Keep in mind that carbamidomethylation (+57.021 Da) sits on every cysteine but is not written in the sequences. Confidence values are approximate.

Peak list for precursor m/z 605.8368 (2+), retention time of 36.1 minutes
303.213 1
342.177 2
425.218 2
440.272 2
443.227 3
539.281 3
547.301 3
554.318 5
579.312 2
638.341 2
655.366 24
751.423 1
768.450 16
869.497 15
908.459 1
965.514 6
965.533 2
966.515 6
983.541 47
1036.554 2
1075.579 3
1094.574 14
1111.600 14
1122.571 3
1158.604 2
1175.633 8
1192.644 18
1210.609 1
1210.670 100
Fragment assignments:
* 303.213 = y2 +KR
* 440.272 = y3 +H
* 554.318 = y4 +N
* 655.366 = y5 +T
* 768.450 = y6 +I
* 869.497 = y7 +T
* 983.541 = y8 +N
* 1111.600 = y9 +Q
* 342.177 = b3 +VQN
* 443.227 = b4 +T
* 908.459 = b8
* 1036.554 = b9 +K
* 638.341 = y5-NH3
* 751.423 = y6-NH3
* 965.533 = y8-H2O
* 966.515 = y8-NH3
* 1094.574 = y9-NH3
* 547.301 = y9-H2O++
* 425.218 = b4-H2O
* 539.281 = b5-NH3
* 1210.670 = precursor
Candidate peptides:
1. VQNTITNHKR [0.99]
Theoretical neutral mass: 1209.6578 Da; Precursor error: +1.0 ppm; Backbone bonds with an ion: 9 of 9; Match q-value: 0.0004; Protein: RHS repeat-associated core domain-containing protein (D1632_15395, A0A3M7L9P9); Taxon: Chryseobacterium nematophagum; Measured neutral mass: 1209.659 Da; Cleavage: one end was not made by the enzyme; Order not shown by the fragments: none

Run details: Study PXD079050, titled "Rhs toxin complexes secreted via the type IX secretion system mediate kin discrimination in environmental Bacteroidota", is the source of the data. Source species: Chryseobacterium nematophagum. Experimental condition: material: culture supernatant (secreted proteins); genotype: wild type; time: overnight culture; extract: TCA precipitation. The protein sample was treated with trypsin for digestion. Measurements were performed with timsTOF HT as the instrument.